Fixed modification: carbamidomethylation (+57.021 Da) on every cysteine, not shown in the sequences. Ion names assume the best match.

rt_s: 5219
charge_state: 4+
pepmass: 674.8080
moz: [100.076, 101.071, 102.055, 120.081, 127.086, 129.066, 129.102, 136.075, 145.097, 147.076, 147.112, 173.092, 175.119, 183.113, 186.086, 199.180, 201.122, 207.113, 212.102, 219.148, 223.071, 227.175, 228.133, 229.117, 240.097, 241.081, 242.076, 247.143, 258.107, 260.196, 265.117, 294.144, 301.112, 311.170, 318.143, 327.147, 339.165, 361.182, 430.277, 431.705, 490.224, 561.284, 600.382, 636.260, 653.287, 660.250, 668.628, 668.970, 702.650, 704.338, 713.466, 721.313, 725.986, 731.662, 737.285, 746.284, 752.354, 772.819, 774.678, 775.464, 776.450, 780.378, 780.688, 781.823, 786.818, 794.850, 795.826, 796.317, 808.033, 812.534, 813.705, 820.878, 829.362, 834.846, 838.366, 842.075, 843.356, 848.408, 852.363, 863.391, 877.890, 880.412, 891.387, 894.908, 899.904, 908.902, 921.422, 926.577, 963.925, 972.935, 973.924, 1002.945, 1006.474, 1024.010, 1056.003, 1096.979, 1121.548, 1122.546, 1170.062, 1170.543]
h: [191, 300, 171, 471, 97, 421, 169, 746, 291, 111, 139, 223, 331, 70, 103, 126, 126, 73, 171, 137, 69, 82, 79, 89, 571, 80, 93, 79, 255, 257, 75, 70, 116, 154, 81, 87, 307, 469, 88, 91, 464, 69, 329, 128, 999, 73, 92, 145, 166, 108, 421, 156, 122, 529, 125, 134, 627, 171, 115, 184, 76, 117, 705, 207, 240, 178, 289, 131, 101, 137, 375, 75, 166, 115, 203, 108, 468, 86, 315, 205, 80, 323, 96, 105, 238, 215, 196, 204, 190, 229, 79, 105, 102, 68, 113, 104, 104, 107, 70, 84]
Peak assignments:
m/z 101.071: immonium Q
m/z 102.055: a1+
m/z 120.081: immonium F
m/z 136.075: immonium Y
m/z 175.119: y1+
m/z 240.097: b2-H2O+
m/z 241.081: b2-NH3+
m/z 258.107: b2+
m/z 318.143: y5-H2O++
m/z 327.147: y5++
m/z 339.165: b3-H2O+
m/z 361.182: y3+
m/z 431.705: y7-H2O++
m/z 490.224: y4+
m/z 636.260: y5-NH3+
m/z 653.287: y5+
m/z 752.354: y6+
m/z 838.366: b7-NH3+
m/z 863.391: y7-NH3+
m/z 880.412: y7+
m/z 921.422: y16++
m/z 1002.945: y17++
m/z 1096.979: y19++
Best candidate: EQVFSTYSDNQPGVLIQVYEGER, carrying a calcium ion in place of two protons (+37.947 Da) at an undetermined site
Estimated confidence: 90%

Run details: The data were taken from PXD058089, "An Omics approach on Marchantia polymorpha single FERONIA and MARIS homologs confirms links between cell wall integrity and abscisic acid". Organism(s): Marchantia polymorpha. Sample conditions: run type: fraction series; material: thallus with rhizoids; pooled conditions: Tak-1, Tak-2, Mpfer-1, Mpmri-1; extract: strong cation exchange fractionation; fraction: SCX fraction 7. enzyme=trypsin. Fragmentation by HCD; spectra measured on Q Exactive Plus.